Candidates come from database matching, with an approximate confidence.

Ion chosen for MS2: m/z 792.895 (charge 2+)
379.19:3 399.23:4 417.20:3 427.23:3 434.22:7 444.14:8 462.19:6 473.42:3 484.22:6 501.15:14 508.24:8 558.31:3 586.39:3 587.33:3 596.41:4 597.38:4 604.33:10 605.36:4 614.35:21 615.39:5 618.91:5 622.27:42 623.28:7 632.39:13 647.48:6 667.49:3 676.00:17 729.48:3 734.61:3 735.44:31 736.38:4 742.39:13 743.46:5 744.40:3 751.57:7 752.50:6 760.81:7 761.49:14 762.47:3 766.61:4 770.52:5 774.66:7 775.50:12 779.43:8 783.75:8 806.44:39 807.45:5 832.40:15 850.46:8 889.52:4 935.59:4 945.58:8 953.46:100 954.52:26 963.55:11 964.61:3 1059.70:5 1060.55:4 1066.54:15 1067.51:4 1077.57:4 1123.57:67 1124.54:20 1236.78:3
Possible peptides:
- SFGGIGIFAINEM(ox)GR	0.99
Modifications: oxidation on M13
Calculated monoisotopic mass: 1583.7766 Da
Intensity explained: 79%
Bond coverage: 10 of 14
Precursor neutral mass: 1583.775 Da
Residues the ladder does not order: S1-F2, M13-R15
Peak assignments:
- 379.19: y3
- 434.22: a5
- 444.14: b5-H2O
- 462.19: b5
- 501.15: b6-H2O
- 508.24: y4
- 604.33: a7 or y5-H2O
- 614.35: b7-H2O
- 615.39: b7-H2O 13C
- 618.91: y11++
- 622.27: y5
- 623.28: y5 13C
- 632.39: b7
- 676.00: y13++
- 735.44: y6
- 736.38: y6 13C
- 761.49: b8-H2O
- 762.47: b8-H2O 13C
- 779.43: b8
- 806.44: y7
- 807.45: y7 13C
- 832.40: b9-H2O
- 850.46: b9
- 945.58: b10-H2O
- 953.46: y8
- 954.52: y8 13C
- 963.55: b10
- 964.61: b10 13C
- 1066.54: y9
- 1067.51: y9 13C
- 1077.57: b11
- 1123.57: y10
- 1124.54: y10 13C
- 1236.78: y11

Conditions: enzyme=trypsin. Instrument: LTQ Orbitrap Velos, CID. Fragment m/z values are accurate only to about 0.5.